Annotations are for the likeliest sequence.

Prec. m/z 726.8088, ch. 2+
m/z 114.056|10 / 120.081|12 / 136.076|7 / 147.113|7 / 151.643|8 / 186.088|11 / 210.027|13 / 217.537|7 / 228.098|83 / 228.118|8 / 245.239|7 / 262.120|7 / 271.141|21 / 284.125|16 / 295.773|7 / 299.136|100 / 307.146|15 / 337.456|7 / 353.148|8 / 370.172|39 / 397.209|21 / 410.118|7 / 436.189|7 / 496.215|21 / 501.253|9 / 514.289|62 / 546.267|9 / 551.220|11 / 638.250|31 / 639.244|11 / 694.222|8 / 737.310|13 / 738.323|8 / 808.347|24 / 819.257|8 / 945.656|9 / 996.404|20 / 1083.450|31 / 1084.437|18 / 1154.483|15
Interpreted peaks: 114.056 [b1]; 147.113 [y1]; 186.088 [int NA]; 228.098 [b2]; 271.141 [a3]; 299.136 [b3]; 307.146 [y2]; 353.148 [b4-NH3]; 370.172 [b4]; 436.189 [y3]; 496.215 [b6-H2O]; 551.220 [y4]; 638.250 [y5]; 737.310 [y6]; 808.347 [y7]; 996.404 [y9]; 1083.450 [y10]; 1154.483 [y11]
Putative peptide: [+42.0106]-ANAASGMAVSDEC[+57.0215]K
Conf.: 99%
Elemental formula: C56H93N17O24S2 | Calculated monoisotopic mass: 1451.6021 Da | Intensity explained: 64% | Bonds covered: 12 of 13 | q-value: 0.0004 | Species: Marchantia polymorpha | Residues whose order the peaks leave open: G6-M7

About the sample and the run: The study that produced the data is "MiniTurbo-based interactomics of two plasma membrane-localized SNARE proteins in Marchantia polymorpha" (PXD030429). The sample analysed here came from Marchantia polymorpha. The digest was prepared with trypsin. Recorded with HCD fragmentation (instrument: Q Exactive).